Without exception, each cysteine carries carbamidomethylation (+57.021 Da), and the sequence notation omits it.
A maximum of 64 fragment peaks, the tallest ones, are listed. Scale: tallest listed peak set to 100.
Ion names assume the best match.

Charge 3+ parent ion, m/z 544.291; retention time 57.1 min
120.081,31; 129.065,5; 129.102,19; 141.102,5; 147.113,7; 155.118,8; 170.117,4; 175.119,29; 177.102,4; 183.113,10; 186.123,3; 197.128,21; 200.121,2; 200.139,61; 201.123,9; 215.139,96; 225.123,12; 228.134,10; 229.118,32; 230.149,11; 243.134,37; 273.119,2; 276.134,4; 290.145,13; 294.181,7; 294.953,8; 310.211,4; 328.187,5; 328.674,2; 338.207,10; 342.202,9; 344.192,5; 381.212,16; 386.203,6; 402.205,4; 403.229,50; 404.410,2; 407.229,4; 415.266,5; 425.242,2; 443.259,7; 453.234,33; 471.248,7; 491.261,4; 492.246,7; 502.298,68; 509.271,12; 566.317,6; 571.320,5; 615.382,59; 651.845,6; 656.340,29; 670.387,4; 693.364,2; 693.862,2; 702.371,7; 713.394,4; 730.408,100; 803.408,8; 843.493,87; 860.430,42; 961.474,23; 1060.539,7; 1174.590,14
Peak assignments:
- y1 +K, 147.113
- y2 +F, 294.181
- y3 +S, 381.212
- y4 +Q, 509.271
- y5 +F, 656.340
- y5++, 328.674
- y6 +F, 803.408
- y6++, 402.205
- y7 +G, 860.430
- y8 +T, 961.474
- y9 +V, 1060.539
- y10 +N, 1174.590
- y11++ +K, 651.845
- y12++ +T, 702.371
- b2 +NI, 228.134
- b5 +TKN, 571.320
- b6 +V, 670.387
- y1-H2O, 129.102
- y4-H2O, 491.261
- y4-NH3, 492.246
- y12-H2O++, 693.364
- y12-NH3++, 693.862
- a2, 200.139
- TKN internal, 344.192
- TKNV internal, 443.259
- imm(F), 120.081
Top hit: NITKNVTGFFQSFK
Confidence: confident
Molecular formula: C76H115N19O21 | Theoretical neutral mass: 1629.8515 Da | Intensity explained: 30% | Cleavages seen: 12 of 13 | Protein: Solute carrier organic anion transporter family member 1B1 (SLCO1B1, Q9Y6L6) | Location: 317-330 | Precursor neutral mass: 1629.851 Da | Order not fixed by the main ion series: N1-I2

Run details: The sample is from Homo sapiens. Proteolysis was carried out with trypsin. Frag. method: HCD.